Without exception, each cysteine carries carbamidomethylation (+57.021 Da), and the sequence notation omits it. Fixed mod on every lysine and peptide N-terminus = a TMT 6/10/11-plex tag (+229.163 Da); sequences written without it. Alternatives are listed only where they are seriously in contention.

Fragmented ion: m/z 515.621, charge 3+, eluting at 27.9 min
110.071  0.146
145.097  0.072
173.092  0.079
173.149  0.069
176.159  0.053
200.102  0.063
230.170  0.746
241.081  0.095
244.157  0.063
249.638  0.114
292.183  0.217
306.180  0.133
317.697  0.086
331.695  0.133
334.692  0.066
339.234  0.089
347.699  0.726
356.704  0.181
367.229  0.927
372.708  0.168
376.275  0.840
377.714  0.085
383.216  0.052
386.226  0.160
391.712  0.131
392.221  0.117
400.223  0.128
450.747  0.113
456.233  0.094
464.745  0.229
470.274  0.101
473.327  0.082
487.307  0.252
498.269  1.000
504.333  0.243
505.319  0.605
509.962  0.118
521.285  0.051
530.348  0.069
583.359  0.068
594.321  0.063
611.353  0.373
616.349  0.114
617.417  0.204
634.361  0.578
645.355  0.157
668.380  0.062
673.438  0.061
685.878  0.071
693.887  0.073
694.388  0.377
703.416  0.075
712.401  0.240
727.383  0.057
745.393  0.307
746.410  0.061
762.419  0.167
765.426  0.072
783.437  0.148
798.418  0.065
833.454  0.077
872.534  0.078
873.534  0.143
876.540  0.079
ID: HMLTAQEEK 0.99
Modified residues: only the fixed ones; Matched intensity: 72%; Backbone bonds with an ion: 8 of 8; Neutral mass: 1543.841 Da; Residues whose order the peaks leave open: none
Ions assigned:
110.071  0.146 (imm. H)
145.097  0.072 (int(TA-CO))
173.092  0.079 (int(TA))
173.149  0.069 (unknown)
176.159  0.053 (unknown)
200.102  0.063 (int(AQ))
230.170  0.746 (cleaved tag)
241.081  0.095 (unknown)
244.157  0.063 (y2-H2O 2+)
249.638  0.114 (b2 2+)
292.183  0.217 (unknown)
306.180  0.133 (b3 2+)
317.697  0.086 (unknown)
331.695  0.133 (unknown)
334.692  0.066 (unknown)
339.234  0.089 (a1)
347.699  0.726 (b4-H2O 2+)
356.704  0.181 (b4 2+)
367.229  0.927 (b1)
372.708  0.168 (y4-H2O 2+)
376.275  0.840 (y1)
377.714  0.085 (unknown)
383.216  0.052 (b5-H2O 2+)
386.226  0.160 (unknown)
391.712  0.131 (unknown)
392.221  0.117 (b5 2+)
400.223  0.128 (unknown)
450.747  0.113 (unknown)
456.233  0.094 (unknown)
464.745  0.229 (unknown)
470.274  0.101 (a2)
473.327  0.082 (unknown)
487.307  0.252 (y2-H2O)
498.269  1.000 (b2)
504.333  0.243 (unknown)
505.319  0.605 (y2)
509.962  0.118 (unknown)
521.285  0.051 (unknown)
530.348  0.069 (unknown)
583.359  0.068 (a3)
594.321  0.063 (unknown)
611.353  0.373 (b3)
616.349  0.114 (y3-H2O)
617.417  0.204 (unknown)
634.361  0.578 (y3)
645.355  0.157 (unknown)
668.380  0.062 (unknown)
673.438  0.061 (unknown)
685.878  0.071 (unknown)
693.887  0.073 (unknown)
694.388  0.377 (b4-H2O)
703.416  0.075 (unknown)
712.401  0.240 (b4)
727.383  0.057 (unknown)
745.393  0.307 (y4-NH3)
746.410  0.061 (unknown)
762.419  0.167 (y4)
765.426  0.072 (b5-H2O)
783.437  0.148 (b5)
798.418  0.065 (unknown)
833.454  0.077 (y5)
872.534  0.078 (unknown)
873.534  0.143 (unknown)
876.540  0.079 (unknown)

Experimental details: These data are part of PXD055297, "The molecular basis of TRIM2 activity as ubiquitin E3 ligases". Organisms in this study: Homo sapiens and Mus musculus. Recorded for this sample: method: TMT isobaric labelling, high pH reversed-phase fractionation, nanoLC-MS/MS DDA; fraction: fraction 11. Proteins were proteolysed with trypsin. The peptide ions were fragmented by HCD.